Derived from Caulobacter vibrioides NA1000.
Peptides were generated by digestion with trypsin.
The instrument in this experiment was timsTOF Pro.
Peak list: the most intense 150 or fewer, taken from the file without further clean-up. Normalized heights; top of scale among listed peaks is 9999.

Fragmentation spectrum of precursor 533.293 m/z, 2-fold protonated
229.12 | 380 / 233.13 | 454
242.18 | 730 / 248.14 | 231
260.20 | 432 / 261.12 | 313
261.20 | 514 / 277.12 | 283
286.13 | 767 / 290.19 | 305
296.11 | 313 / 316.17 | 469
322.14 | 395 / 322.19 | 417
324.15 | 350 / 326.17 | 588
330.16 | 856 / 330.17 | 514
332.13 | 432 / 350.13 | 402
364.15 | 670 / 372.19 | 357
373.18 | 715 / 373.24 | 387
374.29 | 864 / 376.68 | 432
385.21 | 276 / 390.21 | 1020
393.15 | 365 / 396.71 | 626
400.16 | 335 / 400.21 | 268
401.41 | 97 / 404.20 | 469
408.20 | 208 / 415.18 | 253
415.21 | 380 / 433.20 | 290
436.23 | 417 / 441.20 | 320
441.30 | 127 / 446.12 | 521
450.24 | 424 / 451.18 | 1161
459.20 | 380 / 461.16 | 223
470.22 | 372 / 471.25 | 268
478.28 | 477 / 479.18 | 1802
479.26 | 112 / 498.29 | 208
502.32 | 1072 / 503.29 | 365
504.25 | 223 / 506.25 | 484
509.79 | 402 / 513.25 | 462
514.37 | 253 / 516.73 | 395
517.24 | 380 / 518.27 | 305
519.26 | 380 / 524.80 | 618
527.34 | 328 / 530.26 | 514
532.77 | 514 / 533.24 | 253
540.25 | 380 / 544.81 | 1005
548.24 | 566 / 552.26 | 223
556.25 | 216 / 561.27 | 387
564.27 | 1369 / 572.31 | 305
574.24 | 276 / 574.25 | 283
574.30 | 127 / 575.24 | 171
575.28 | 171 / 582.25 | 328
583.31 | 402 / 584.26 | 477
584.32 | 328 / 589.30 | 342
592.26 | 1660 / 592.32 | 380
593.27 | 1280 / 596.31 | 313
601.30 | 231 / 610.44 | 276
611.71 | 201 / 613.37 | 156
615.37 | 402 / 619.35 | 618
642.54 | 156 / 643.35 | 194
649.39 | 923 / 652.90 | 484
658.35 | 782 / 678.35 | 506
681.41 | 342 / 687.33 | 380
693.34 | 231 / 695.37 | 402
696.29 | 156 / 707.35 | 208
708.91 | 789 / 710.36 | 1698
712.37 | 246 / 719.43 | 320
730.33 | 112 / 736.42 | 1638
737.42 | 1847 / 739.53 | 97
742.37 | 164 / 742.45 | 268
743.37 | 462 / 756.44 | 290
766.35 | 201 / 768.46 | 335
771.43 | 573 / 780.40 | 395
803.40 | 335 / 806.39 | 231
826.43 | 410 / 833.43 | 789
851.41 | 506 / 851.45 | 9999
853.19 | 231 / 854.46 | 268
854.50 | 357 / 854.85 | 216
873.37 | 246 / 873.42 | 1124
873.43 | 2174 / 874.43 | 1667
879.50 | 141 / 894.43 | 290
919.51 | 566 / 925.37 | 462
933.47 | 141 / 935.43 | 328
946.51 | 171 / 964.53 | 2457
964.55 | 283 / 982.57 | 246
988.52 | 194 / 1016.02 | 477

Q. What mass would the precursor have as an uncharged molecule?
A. Evaluating 2 × (m/z − 1.00728) gives 1064.571 Da.

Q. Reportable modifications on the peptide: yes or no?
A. No, there is none to report.

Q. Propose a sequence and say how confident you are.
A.
* TLDSFELLK (99%)

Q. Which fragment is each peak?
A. y2 = 260.20, y4 = 502.32, y5 = 649.39, y6 = 736.42, y7 = 851.45, y8 = 964.53, b3 = 330.17, b5 = 564.27, b7 = 806.39, y2-H2O = 242.18, y7-H2O = 833.43, internal SFE = 364.15, internal DSFE = 479.18

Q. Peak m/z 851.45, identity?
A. The peak at m/z 851.45 is the ion y7, which here means the last 7 residues (DSFELLK), charge 1+.

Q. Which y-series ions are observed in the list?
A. y2, y4, y5, y6, y7 and y8.

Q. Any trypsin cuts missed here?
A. No missed cleavages.